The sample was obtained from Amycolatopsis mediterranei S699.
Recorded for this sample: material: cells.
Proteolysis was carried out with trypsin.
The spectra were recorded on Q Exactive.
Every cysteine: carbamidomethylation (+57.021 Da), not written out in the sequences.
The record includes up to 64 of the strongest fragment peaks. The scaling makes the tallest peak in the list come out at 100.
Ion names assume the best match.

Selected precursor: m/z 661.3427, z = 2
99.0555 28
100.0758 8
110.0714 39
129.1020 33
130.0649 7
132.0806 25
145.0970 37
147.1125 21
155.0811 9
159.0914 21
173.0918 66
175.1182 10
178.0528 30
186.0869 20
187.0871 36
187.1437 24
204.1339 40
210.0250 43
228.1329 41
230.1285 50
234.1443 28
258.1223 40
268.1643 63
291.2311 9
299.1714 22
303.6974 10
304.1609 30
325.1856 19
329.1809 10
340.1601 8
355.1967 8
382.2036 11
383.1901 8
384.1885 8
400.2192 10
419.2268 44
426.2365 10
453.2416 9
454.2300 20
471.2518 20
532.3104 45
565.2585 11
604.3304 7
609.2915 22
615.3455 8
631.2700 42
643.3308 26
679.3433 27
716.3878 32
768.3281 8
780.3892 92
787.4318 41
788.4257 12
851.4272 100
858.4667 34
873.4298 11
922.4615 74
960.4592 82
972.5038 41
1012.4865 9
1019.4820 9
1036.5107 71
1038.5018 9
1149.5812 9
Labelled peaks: [(851.43, "y8"), (780.39, "y7"), (922.46, "y9"), (1036.51, "y10"), (173.09, "b2"), (268.16, "b3-H2O"), (532.31, "y5"), (419.23, "y4"), (787.43, "y8-CH4SO"), (228.13, "internal-LN"), (972.50, "y10-CH4SO"), (145.10, "a2"), (858.47, "y9-CH4SO"), (129.10, "y1-H2O"), (716.39, "y7-CH4SO"), (234.14, "y2"), (679.34, "y6"), (643.33, "b7"), (299.17, "internal-LNA"), (147.11, "y1"), (186.09, "internal-NA"), (471.25, "b5"), (454.23, "b5-NH3"), (382.20, "b4-H2O"), (329.18, "internal-TLN"), (400.22, "b4"), (1019.48, "y10-NH3"), (155.08, "b2-H2O"), (453.24, "b5-H2O"), (1149.58, "y11"), (615.35, "a7"), (383.19, "b4-NH3")]
Sequence: ATLNAATM[Oxidation]LGQSK
Chance of being right: 0.99
Next best: none in contention
Modified residues: oxidation on M8
Explained intensity: 60%
Protein's organism: Amycolatopsis mediterranei
Order not fixed by the main ion series: A1-T2, G10-Q11